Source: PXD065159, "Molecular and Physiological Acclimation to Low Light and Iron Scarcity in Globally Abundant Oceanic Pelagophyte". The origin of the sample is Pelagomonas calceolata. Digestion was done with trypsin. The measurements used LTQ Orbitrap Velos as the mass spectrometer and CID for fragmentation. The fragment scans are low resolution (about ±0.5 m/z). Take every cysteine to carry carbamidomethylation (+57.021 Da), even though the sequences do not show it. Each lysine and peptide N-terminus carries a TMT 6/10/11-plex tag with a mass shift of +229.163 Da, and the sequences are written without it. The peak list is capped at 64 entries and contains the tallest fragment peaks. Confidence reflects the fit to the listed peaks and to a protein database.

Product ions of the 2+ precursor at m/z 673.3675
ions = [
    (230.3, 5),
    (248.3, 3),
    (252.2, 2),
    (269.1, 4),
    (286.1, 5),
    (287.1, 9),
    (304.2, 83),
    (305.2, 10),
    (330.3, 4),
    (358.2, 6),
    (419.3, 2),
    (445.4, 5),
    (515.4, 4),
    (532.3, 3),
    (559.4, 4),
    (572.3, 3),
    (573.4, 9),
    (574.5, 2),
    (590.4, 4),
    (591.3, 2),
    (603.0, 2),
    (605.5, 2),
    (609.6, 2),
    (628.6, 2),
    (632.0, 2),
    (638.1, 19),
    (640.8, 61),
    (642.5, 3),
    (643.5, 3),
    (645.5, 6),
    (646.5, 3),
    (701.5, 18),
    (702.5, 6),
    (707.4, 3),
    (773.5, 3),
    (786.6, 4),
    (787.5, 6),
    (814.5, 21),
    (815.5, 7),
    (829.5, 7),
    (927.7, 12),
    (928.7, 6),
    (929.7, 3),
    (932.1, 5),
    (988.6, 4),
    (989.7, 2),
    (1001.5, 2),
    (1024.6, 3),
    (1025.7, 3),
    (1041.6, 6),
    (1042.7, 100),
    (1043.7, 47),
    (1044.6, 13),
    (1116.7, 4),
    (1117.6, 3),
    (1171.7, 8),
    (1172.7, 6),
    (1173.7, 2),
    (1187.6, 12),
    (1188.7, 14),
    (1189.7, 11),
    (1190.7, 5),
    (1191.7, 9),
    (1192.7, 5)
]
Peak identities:
304.2,y(2) +ER
419.3,y(3) +D
532.3,y(4) +L
645.5,y(5) +I
773.5,y(6) +Q
988.6,y(8) +SQ
445.4,b(3) +GAS
573.4,b(4) +Q
701.5,b(5) +Q
814.5,b(6) +I
927.7,b(7) +L
1042.7,b(8) +D
1171.7,b(9) +E
286.1,y(2)-H2O
515.4,y(4)-NH3
1041.6,y(9)-H2O
1024.6,b(8)-H2O
1025.7,b(8)-NH3
330.3,a(2)
786.6,a(6)
287.1,b(1) or y(2)-NH3
574.5,b(4) iso1
646.5,y(5) iso1
702.5,b(5) iso1
815.5,b(6) iso1
928.7,b(7) iso1
989.7,y(8) iso1
1043.7,b(8) iso1
1172.7,b(9) iso1
Proposed sequence: GASQQILDER
Confidence in the match: 99%
Next best: none in contention
Modified residues: only the fixed ones; Calculated monoisotopic mass: 1344.7200 Da; Backbone bonds with an ion: 8 of 9; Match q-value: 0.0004